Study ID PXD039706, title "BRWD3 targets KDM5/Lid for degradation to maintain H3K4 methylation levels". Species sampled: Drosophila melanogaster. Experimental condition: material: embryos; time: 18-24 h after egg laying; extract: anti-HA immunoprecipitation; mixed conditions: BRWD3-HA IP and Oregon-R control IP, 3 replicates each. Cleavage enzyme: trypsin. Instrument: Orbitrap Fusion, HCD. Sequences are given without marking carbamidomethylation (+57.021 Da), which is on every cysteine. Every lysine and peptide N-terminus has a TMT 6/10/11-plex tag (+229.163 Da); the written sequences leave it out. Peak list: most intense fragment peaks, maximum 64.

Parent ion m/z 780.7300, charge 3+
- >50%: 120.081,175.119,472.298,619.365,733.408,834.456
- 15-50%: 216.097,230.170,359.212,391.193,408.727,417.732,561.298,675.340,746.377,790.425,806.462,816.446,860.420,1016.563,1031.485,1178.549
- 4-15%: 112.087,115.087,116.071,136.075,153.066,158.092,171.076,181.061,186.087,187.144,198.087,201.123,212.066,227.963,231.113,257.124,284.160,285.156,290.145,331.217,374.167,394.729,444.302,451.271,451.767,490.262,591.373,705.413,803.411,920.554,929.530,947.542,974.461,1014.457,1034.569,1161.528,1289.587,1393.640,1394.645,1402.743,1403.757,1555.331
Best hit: ELFNTISQFGNNANAVTDR [99%]
Modified residues: only the fixed ones; Formula: C98[13C]4H159N28[15N]O34; Precursor error: -1.2 ppm; Matched intensity: 86%; Cleavages seen: 18 of 18; Protein's organism: Drosophila melanogaster
Explained peaks:
* 112.087 = immonium R-NH3
* 120.081 = immonium F
* 158.092 = y(1)-NH3
* 175.119 = y(1)
* 186.087 = NA internal
* 198.087 = NT-H2O internal
* 201.123 = IS internal
* 216.097 = NT internal
* 230.170 = intact tag
* 257.124 = ANA internal
* 285.156 = NAV internal
* 290.145 = y(2)
* 331.217 = a(1)
* 359.212 = b(1)
* 374.167 = y(3)-NH3
* 391.193 = y(3)
* 444.302 = a(2)
* 472.298 = b(2)
* 490.262 = y(4)
* 561.298 = y(5)
* 591.373 = a(3)
* 619.365 = b(3)
* 675.340 = y(6)
* 705.413 = a(4)
* 733.408 = b(4)
* 746.377 = y(7)
* 806.462 = a(5)
* 816.446 = b(5)-H2O
* 834.456 = b(5)
* 860.420 = y(8)
* 929.530 = b(6)-H2O
* 947.542 = b(6)
* 974.461 = y(9)
* 1014.457 = y(10)-NH3
* 1016.563 = b(7)-H2O
* 1031.485 = y(10)
* 1034.569 = b(7)
* 1161.528 = y(11)-NH3
* 1178.549 = y(11)
* 1289.587 = y(12)-NH3
* 1393.640 = y(13)
* 1394.645 = y(13) iso1